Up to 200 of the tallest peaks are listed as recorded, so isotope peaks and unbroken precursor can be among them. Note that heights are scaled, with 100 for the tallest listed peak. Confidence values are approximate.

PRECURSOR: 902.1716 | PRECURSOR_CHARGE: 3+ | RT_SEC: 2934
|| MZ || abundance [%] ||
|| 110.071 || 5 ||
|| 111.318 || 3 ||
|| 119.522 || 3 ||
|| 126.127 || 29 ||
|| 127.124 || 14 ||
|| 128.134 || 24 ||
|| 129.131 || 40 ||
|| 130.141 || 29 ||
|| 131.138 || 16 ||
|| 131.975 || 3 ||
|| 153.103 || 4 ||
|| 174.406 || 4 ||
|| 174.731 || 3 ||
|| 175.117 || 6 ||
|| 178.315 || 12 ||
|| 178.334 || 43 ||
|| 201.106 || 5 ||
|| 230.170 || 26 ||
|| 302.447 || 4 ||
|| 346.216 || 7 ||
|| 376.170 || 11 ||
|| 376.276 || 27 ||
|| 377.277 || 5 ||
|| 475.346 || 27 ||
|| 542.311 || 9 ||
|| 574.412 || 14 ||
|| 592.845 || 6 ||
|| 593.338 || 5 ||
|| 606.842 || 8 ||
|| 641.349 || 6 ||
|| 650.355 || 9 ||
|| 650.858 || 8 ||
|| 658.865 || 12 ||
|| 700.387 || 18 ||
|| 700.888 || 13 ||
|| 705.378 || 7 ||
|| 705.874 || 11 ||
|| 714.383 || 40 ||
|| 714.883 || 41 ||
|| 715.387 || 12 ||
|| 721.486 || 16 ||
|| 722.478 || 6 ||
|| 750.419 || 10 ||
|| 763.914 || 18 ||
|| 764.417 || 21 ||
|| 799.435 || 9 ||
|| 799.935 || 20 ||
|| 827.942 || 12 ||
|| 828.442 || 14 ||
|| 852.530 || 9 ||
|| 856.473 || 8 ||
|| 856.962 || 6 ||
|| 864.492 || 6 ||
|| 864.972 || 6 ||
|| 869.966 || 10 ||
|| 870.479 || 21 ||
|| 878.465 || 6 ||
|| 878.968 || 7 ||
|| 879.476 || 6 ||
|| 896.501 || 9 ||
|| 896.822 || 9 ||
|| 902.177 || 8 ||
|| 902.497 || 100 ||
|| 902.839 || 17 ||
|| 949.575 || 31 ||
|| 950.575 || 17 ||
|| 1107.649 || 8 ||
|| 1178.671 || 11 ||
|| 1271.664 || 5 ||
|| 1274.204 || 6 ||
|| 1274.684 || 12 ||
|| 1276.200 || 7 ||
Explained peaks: Imm-H (110.071); tag reporter (126.127); tag reporter (127.124); tag reporter (128.134); tag reporter (129.131); tag reporter (130.141); tag reporter (131.138); cleaved tag (230.170); b4-NH3(2+) (346.216); int(PMF) (376.170); y1 (376.276); y1 iso1 (377.277); y2 (475.346); b7(2+) (542.311); y3 (574.412); b8(2+) (606.842); b9-H2O(2+) (641.349); b9(2+) (650.355); b9(2+) iso1 (650.858); b10-H2O(2+) (705.378); b10-NH3(2+) (705.874); b10(2+) (714.383); b10(2+) iso1 (714.883); b10(2+) iso2 (715.387); y4 (721.486); b11(2+) (763.914); b11(2+) iso1 (764.417); b12(2+) (799.435); b13(2+) (827.942); b13(2+) iso1 (828.442); y5 (852.530); b14-NH3(2+) (869.966); b14(2+) (878.465); b14(2+) iso1 (878.968); b14(2+) iso2 (879.476); parent-NH3(3+) (896.501); parent(3+) (902.177); y6 (949.575); y6 iso1 (950.575); y8 (1107.649); y9 (1178.671)
Potential peptides:
1. [+229.1629]-KRGHVFEESQVAGTPMFVVK[+229.1629], probability 65%
2. K[+229.1629]RGHVFEESQVAGTPMFVVK[+229.1629], probability 30%
From protein: Elongation factor 2 (EEF2, P13639)
Position in protein: 766-785
Taxon: Homo sapiens
Observed mass: 2703.493 Da

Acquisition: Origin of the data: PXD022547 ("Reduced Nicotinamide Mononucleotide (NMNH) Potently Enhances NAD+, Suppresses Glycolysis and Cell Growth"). This one is from Homo sapiens. Sample conditions: material: cultured cells. The digest was prepared with trypsin. Acquisition: HCD on Orbitrap Fusion Lumos.